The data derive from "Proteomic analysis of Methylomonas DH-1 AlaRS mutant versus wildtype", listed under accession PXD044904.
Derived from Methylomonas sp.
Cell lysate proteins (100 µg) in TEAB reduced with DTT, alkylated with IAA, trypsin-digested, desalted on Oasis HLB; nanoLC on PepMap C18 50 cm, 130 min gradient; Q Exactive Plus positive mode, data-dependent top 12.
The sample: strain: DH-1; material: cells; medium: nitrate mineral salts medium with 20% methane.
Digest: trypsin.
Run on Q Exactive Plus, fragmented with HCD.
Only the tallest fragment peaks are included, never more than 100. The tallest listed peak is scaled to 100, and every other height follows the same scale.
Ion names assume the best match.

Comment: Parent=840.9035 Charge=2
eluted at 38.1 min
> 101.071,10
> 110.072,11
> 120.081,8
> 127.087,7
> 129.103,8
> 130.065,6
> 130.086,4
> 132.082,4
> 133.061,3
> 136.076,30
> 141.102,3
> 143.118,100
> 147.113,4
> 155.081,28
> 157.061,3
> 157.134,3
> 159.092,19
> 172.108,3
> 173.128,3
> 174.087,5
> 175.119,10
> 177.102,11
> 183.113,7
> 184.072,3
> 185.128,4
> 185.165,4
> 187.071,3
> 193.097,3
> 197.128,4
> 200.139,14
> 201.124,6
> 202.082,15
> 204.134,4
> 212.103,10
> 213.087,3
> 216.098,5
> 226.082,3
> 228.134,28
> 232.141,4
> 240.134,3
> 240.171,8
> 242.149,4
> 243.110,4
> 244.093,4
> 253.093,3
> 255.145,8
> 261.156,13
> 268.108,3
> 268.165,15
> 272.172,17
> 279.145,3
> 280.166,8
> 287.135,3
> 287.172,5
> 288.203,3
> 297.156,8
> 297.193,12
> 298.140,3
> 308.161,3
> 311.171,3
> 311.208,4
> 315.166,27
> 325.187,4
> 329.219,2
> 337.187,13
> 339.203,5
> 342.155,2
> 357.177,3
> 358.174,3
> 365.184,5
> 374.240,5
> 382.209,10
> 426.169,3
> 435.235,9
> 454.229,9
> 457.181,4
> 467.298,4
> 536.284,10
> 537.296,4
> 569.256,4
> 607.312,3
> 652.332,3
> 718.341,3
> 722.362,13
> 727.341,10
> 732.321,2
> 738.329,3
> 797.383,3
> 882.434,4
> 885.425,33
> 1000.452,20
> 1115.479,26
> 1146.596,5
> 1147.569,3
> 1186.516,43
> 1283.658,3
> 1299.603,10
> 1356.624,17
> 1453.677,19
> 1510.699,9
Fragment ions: 143.118 is a1, 1186.516 is y9, 885.425 is y6, 136.076 is imm(Y), 155.081 is int GP, 228.134 is b2, 1115.479 is y8, 1000.452 is y7, 159.092 is imm(W), 1453.677 is y12, 272.172 is y2, 1356.624 is y11, 268.165 is int PGL, 200.139 is a2, 722.362 is y5, 297.193 is a3, 536.284 is y4, 382.209 is b4, 212.103 is int GPG, 175.119 is y1, 1299.603 is y10, 727.341 is y12++, 435.235 is y3, 1510.699 is y13, 454.229 is int PGLAD, 255.145 is y2-NH3, 127.087 is int GP-CO, 339.203 is int PGLA, 242.149 is int GLA, 325.187 is b3, 569.256 is int PGLADD, 185.128 is int LA, 718.341 is y12-H2O++, 357.177 is int GLAD, 187.071 is int AD, 157.134 is int LA-CO
Best hit: (+57.02)-LGPGLADDYWTYPR
Est. probability: 0.85
Close rivals: none found
Theoretical neutral mass: 1679.7944 Da
Mass error: -1.1 ppm
Share of listed intensity explained: 63%
Bonds covered: 13 of 13
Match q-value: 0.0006